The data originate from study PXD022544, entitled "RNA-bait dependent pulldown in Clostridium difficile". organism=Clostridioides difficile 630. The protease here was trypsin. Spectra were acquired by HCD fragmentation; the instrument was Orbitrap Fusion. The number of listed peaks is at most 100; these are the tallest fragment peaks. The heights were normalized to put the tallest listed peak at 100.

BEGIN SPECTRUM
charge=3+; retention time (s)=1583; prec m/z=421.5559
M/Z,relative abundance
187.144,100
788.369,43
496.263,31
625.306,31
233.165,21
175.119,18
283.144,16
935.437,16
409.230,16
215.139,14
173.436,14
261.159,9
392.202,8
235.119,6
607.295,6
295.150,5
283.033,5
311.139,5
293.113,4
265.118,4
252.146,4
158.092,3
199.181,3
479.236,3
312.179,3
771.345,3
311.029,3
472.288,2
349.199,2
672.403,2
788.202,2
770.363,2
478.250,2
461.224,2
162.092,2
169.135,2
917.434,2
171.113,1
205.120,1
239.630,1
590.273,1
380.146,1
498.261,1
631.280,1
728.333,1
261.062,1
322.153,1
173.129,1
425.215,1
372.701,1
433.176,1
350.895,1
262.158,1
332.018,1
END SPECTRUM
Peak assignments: 175.119 = y1, 312.179 = y2, 409.230 = y3, 205.120 = y3++, 496.263 = y4, 625.306 = y5, 788.369 = y6, 935.437 = y7, 215.139 = b2, 158.092 = y1-NH3, 295.150 = y2-NH3, 392.202 = y3-NH3, 478.250 = y4-H2O, 479.236 = y4-NH3, 239.630 = y4-H2O++, 607.295 = y5-H2O, 770.363 = y6-H2O, 771.345 = y6-NH3, 917.434 = y7-H2O, 187.144 = a2, 233.165 = int IF-CO, 235.119 = int PH, 261.159 = int IF, 265.118 = int YE-CO, 283.144 = int FY-CO, 293.113 = int YE, 311.139 = int FY, 322.153 = int SPH, 380.146 = int YES
Peptide: TIIFYESPHR
Match probability: 99%
Molecular formula: C59H87N15O16
Calculated monoisotopic mass: 1261.6455 Da
Precursor error: +0.3 ppm
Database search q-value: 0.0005
Protein's organism: Clostridioides difficile